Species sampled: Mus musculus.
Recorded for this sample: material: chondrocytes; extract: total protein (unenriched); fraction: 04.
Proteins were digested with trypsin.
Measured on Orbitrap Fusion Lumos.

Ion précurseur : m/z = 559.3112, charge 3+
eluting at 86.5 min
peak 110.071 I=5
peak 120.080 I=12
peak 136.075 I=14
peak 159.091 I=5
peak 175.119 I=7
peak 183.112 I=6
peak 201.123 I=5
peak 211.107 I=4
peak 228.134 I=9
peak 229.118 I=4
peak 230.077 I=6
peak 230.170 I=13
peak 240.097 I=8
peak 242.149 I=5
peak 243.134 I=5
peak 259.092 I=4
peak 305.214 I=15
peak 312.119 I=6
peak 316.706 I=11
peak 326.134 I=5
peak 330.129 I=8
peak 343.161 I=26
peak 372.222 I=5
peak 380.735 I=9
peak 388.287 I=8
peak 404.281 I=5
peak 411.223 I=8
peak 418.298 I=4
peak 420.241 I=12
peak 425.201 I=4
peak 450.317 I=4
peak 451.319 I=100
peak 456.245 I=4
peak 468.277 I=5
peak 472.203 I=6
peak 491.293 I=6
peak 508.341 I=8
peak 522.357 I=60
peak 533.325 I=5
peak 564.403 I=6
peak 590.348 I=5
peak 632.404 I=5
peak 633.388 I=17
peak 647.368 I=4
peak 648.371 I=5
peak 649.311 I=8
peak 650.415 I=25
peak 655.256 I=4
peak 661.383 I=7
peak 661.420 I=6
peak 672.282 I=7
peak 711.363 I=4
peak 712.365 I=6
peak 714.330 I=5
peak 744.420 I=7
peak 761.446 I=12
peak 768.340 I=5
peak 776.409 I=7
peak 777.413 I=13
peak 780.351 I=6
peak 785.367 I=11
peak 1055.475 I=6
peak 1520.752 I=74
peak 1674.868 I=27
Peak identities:
ion	m/z
b2-17	211.107
b2	228.134
intact tag	305.214
internal-EEA-18	312.119
b3-17	326.134
internal-EEA	330.129
b3	343.161
y1	451.319
b4	456.245
internal-NDLE	472.203
y2	522.357
y3-18	632.404
y3-17	633.388
y3	650.415
b6	714.330
y4-17	761.446
b7-17	768.340
b7	785.367
Proposed sequence: LNDLEEALQQAK[TMTpro]
Confidence in the match: 0.99
Lower-ranked matches: none in contention
Intensity explained: 45% | Protein's organism: Homo sapiens